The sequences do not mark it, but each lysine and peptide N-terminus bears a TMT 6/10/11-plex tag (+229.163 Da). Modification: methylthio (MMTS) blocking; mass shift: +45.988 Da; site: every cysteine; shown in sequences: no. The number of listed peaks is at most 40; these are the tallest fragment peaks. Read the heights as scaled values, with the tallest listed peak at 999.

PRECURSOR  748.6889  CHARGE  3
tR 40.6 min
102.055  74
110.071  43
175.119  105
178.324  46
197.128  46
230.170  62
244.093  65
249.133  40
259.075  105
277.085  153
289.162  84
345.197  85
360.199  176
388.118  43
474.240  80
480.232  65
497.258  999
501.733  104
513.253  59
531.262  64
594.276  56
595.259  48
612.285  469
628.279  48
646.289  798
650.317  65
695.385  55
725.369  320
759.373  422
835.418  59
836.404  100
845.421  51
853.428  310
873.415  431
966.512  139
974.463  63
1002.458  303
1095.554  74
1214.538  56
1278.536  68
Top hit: MEGDLNEMEIQLS(+27.99)HANR
Probability correct: 0.90
Also possible: -
Modifications: formylation on S13
Monoisotopic mass: 2243.0514 Da
Share of listed intensity explained: 51%
Backbone bonds with an ion: 9 of 16
Neutral mass: 2243.045 Da
Order not fixed by the main ion series: M1-M8
Matched peaks: y1 (175.119) | y2 (289.162) | y3 (360.199) | y4 (497.258) | y4^2+ (249.133) | y5 (612.285) | y6 (725.369) | y7 (853.428) | y8 (966.512) | y9 (1095.554) | y4-NH3 (480.232) | y5-H2O (594.276) | y5-NH3 (595.259) | y7-H2O (835.418) | y7-NH3 (836.404) | int(NE) (244.093) | immonium E (102.055) | immonium H (110.071) | cleaved tag (230.170)

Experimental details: The sample is from Mus musculus. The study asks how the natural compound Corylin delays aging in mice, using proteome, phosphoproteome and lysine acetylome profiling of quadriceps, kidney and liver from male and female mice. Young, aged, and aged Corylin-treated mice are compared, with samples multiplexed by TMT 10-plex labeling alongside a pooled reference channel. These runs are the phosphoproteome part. Sample conditions: strain: C57BL/6J; material: quadriceps muscle; extract: TiO2 phosphopeptide enrichment (acetyl-lysine flow-through); sex: male; mixed groups: young, aged, aged + Corylin, pooled reference. The proteins underwent trypsin digestion. Instrument for these spectra: Orbitrap Fusion Lumos.